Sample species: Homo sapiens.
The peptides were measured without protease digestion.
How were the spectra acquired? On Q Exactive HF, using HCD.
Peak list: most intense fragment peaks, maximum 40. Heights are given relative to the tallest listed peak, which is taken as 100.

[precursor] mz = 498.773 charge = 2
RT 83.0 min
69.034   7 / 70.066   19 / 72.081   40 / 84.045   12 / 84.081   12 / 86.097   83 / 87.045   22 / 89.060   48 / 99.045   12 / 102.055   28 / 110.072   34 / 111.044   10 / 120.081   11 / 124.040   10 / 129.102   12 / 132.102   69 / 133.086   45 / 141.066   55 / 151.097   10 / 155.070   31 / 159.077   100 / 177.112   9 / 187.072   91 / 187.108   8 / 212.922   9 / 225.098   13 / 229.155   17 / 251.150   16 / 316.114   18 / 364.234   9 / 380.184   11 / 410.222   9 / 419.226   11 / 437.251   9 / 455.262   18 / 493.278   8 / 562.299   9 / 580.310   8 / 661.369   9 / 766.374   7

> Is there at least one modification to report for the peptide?
Negative.

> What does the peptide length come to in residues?
It has 9 residues.

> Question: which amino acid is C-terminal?
Leucine or isoleucine, symbol L/I.

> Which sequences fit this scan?
GEELLHSVL, secure, 99%

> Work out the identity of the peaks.
132.102: y1
455.262: y4
187.072: b2
316.114: b3
766.374: b7
437.251: y4-H2O
159.077: a2
187.108: int. SV
225.098: int. HS
251.150: int. LH
364.234: int. LLH
493.278: int. ELLH
72.081: Imm-V
84.045: Imm-E-H2O
86.097: Imm-L/I
102.055: Imm-E
110.072: Imm-H

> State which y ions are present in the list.
y1 and y4.

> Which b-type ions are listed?
b2, b3 and b7.